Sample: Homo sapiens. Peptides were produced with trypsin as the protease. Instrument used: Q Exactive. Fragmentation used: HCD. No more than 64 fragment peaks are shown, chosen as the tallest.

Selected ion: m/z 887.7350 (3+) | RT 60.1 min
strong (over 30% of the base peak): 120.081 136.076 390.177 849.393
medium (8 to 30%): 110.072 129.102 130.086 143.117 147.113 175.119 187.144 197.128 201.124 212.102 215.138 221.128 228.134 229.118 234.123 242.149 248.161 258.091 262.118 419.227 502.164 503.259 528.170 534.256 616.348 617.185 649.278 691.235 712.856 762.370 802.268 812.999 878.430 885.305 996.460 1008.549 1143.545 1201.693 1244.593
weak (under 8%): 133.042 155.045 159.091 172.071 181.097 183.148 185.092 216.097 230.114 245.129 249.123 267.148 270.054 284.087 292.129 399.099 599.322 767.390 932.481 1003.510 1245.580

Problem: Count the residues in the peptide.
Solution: Residues: 23.

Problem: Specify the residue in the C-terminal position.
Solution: K, lysine.

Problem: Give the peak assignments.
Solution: y1 +K 147.11, y2 +T 248.16, y4 +GN 419.23, y5 +D 534.26, y6 +D 649.28, y7 +L 762.37, y8 +S 849.39, y9 +F 996.46, y10 +F 1143.55, y11 +T 1244.59, b2 +NF 262.12, b3 +Q 390.18, b4 +I 503.26, b5 +L 616.35, y1-H2O 129.10, y1-NH3 130.09, b5-NH3 599.32, a2 234.12, GN internal 172.07, SL internal 201.12, QT-H2O internal 212.10, NT internal 216.10, TF-CO internal 221.13, LD internal 229.12, QT internal 230.11, QI internal 242.15, TF internal 249.12, PC[+57.0215] internal 258.09, PC[+57.0215]ED internal 502.16, PC[+57.0215]EDD internal 617.19, imm(F) 120.08, imm(C(cam)) 133.04

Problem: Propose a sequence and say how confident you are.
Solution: NFQILPC[+57.0215]EDDGQTFFSLDDGNTK, confident

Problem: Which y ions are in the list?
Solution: y1, y2, y4, y5, y6, y7, y8, y9, y10 and y11.

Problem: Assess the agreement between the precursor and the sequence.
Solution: Error +4.9 ppm vs. calculated m/z 887.7306.

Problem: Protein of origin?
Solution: Growth factor receptor-bound protein 10 (GRB10, Q13322), residues 541 to 563.

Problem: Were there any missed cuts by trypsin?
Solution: None present.